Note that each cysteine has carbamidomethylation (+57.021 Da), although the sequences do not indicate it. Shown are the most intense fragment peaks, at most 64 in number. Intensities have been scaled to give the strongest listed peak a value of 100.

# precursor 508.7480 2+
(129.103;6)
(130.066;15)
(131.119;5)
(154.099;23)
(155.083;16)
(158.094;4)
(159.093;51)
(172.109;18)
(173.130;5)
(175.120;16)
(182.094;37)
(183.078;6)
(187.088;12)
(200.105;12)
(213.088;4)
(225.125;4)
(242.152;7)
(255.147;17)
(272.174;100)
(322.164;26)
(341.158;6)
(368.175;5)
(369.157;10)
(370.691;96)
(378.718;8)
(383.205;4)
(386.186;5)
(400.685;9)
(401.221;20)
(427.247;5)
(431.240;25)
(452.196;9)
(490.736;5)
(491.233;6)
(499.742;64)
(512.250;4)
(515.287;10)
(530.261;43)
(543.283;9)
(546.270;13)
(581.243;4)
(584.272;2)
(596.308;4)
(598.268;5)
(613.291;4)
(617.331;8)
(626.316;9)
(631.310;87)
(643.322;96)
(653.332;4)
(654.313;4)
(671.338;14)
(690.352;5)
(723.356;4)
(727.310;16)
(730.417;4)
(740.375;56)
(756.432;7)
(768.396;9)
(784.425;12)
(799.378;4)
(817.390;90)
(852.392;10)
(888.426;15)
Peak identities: 175.120 is y1, 272.174 is y2, 401.221 is y3, 530.261 is y4, 631.310 is y5, 817.390 is y6, 888.426 is y7, 200.105 is b2, 386.186 is b3, 158.094 is y1-NH3, 255.147 is y2-NH3, 383.205 is y3-H2O, 512.250 is y4-H2O, 799.378 is y6-H2O, 400.685 is y6-NH3²⁺, 182.094 is b2-H2O, 183.078 is b2-NH3, 368.175 is b3-H2O, 369.157 is b3-NH3, 598.268 is b5-H2O, 727.310 is b6-H2O, 172.109 is a2, 499.742 is p-H2O²⁺, 159.093 is Imm-W
Putative peptide: QAWTEEPR (prob. 99%)
Mods: none
Precursor mass error: +9.0 ppm
Intensity explained: 53%
Source protein: Farnesyl pyrophosphate synthase (FDPS, P14324)
Organism: Homo sapiens

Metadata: Organism: Homo sapiens. The data were collected using HCD fragmentation.